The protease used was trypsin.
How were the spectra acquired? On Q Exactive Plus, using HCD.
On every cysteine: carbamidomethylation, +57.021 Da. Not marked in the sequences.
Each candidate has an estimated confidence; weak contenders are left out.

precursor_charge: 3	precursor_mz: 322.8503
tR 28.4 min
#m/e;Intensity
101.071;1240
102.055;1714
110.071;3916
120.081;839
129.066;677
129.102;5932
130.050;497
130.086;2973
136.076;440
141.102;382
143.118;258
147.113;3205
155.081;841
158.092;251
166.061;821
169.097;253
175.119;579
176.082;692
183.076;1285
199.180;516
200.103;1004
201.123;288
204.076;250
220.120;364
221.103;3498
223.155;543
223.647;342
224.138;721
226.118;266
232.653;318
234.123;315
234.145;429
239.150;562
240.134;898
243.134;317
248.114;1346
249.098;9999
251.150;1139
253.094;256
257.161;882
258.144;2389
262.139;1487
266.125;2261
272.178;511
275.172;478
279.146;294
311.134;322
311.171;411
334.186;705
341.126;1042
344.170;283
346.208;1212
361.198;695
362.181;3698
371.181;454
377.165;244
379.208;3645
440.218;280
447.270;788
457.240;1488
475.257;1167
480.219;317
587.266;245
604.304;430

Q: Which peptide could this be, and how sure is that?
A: QHLIEAQK, near certain

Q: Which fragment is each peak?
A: 101.071 [a1+], 102.055 [Imm-E], 110.071 [Imm-H], 129.102 [y1-H2O+], 130.086 [y1-NH3+], 147.113 [y1+], 200.103 [int AQ], 223.155 [int HL-CO], 243.134 [int IE], 248.114 [b2-H2O+], 249.098 [b2-NH3+], 251.150 [int HL], 257.161 [y2-H2O+], 258.144 [y2-NH3+], 266.125 [b2+], 275.172 [y2+], 311.171 [b5++], 346.208 [y3+], 361.198 [b3-H2O+], 362.181 [b3-NH3+], 379.208 [b3+], 457.240 [y4-H2O+], 604.304 [b5-NH3+]

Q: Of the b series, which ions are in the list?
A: b2, b3 and b5.

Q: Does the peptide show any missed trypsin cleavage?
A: The peptide contains none.

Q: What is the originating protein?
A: U-box domain-containing protein 12 (PUB12, Q9ZV31), residues 596 to 603; number of other genes with the same peptide: 1.